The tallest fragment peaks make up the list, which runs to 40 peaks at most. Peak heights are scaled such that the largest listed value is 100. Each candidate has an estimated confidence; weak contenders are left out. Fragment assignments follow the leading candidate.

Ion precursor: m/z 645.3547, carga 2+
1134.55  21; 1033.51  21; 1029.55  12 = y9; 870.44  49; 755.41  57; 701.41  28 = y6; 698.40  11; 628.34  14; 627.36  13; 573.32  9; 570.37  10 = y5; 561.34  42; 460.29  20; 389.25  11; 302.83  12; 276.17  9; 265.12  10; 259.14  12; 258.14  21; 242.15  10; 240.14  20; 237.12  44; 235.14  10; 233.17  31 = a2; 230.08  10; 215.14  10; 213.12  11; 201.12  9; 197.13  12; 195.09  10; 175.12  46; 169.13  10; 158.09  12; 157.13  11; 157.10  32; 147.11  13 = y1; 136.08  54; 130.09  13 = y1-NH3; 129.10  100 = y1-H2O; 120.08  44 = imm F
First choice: FIDNVMAPVRK
Est. probability: 90%
Next best: none in contention
PTMs: none
Elemental formula: C58H96N16O15S
Calculated monoisotopic mass: 1288.6962 Da
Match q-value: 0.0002
Protein match: Dihydroorotase (pyrC, B4EYX5)
Protein positions: 158-168
Species: Proteus mirabilis
Measured neutral mass: 1288.695 Da
Order taken from the database: F1-I2, D3-V5, A7-R10

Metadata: The study's record names Candida albicans and Proteus mirabilis HI4320. The peptides result from digestion with trypsin. Instrument for these spectra: Q Exactive HF.